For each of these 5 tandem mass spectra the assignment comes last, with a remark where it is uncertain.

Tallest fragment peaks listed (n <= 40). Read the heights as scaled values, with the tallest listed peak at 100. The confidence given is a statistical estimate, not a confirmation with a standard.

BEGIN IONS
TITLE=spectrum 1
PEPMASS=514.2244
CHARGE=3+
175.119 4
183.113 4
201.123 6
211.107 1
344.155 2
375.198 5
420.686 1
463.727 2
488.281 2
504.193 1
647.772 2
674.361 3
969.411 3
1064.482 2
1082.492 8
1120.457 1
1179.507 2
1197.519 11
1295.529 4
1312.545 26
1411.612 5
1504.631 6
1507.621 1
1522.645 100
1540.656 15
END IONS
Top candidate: EVDDLEQWIAER, carrying a calcium ion in place of two protons (+37.947 Da) at an undetermined site - 90%
Ion assignments:
175.119	y1
375.198	y3
488.281	y4
674.361	y5
969.411	y7
1082.492	y8
1197.519	y9
1312.545	y10
1411.612	y11
1064.482	y8-H2O
1179.507	y9-H2O
1295.529	y10-NH3
647.772	y10-H2O 2+
211.107	b2-H2O
201.123	a2
1540.656	parent

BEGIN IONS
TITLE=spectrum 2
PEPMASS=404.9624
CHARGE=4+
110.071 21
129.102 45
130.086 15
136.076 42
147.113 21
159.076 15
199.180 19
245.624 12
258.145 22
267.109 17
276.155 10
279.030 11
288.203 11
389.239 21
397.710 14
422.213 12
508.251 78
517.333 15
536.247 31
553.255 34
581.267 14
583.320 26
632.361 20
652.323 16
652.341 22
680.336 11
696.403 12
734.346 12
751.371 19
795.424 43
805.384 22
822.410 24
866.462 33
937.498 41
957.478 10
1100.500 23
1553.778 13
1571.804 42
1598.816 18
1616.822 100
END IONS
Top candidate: HEEK(+57.02)VAAYDKLEK - 40%; HEE(+57.02)KVAAYDKLEK - 25%; (+57.02)-HEEKVAAYDKLEK - 5%
Ion assignments (best match):
147.113	y1
276.155	y2
389.239	y3
517.333	y4
632.361	y5
795.424	y6
866.462	y7
937.498	y8
267.109	b2
581.267	b4
680.336	b5
751.371	b6
822.410	b7
1100.500	b9
129.102	y1-H2O
130.086	y1-NH3
258.145	y2-H2O
734.346	b6-NH3
805.384	b7-NH3
652.341	a5
1616.822	parent
110.071	immonium H
136.076	immonium Y

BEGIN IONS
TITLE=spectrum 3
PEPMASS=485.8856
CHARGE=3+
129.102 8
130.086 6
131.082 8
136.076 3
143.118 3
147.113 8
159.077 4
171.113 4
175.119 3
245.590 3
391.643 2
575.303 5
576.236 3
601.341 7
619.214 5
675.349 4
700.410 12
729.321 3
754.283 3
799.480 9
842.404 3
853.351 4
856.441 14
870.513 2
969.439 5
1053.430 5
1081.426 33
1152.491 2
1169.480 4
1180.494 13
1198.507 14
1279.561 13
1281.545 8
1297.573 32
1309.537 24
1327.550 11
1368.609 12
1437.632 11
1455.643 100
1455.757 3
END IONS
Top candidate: SAVGHEYVAEVEK plus a calcium ion in place of two protons (+37.947 Da), site not determined - 90%
Ion assignments:
147.113	y1
575.303	y5
1198.507	y10
1297.573	y11
1368.609	y12
159.077	b2
619.214	b6
391.643	b7 2+
1081.426	b10
1180.494	b11
1309.537	b12
129.102	y1-H2O
130.086	y1-NH3
1279.561	y11-H2O
131.082	a2
1053.430	a10
1281.545	a12
1455.643	parent
143.118	internal AV-CO
171.113	internal AV
136.076	immonium Y

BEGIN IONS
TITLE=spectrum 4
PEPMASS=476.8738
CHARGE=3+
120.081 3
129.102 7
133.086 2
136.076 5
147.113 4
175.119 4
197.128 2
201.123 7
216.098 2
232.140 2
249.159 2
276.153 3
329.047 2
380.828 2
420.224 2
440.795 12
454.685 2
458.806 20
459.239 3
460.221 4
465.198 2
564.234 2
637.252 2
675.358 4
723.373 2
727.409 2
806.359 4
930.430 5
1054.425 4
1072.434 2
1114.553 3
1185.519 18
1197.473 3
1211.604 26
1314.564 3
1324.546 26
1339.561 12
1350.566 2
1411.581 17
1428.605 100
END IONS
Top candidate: NELEIPGQYDGR, carrying a calcium ion in place of two protons (+37.947 Da) at an undetermined site - 40%
Ion assignments:
175.119	y1
232.140	y2
1072.434	y9
1185.519	y10
1314.564	y11
637.252	b5
1197.473	b10
1054.425	y9-H2O
216.098	a2
1428.605	parent
136.076	immonium Y

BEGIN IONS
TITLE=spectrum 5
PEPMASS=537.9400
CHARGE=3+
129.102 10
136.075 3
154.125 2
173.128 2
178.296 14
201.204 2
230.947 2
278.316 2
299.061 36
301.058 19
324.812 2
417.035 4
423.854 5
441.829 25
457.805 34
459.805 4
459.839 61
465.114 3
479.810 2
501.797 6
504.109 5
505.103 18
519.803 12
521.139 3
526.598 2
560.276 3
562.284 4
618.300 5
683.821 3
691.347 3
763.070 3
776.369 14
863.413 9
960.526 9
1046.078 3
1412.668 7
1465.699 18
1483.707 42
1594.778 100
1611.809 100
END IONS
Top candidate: no reliable match

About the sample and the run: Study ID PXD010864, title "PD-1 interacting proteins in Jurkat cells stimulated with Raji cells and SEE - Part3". In terms of species, the sample is from Homo sapiens. The peptides result from digestion with trypsin. Data acquired on Orbitrap Fusion Lumos. The peak lists were processed by MaxQuant, which moves fragments of known charge to their 1+ m/z.